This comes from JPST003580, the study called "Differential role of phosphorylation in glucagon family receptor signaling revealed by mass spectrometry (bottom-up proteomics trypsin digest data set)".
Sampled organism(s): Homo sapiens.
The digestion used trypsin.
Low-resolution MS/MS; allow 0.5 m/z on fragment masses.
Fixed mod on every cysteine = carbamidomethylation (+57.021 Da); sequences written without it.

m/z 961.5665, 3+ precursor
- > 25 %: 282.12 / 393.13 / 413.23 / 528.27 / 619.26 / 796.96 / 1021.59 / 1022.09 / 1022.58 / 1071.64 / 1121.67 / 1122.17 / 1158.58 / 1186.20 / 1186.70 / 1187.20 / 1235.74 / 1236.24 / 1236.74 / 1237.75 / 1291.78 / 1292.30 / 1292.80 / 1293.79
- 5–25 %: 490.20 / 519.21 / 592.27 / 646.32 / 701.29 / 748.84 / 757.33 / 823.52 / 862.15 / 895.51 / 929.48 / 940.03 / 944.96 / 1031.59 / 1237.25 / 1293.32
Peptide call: none found
Neutral mass: 2881.678 Da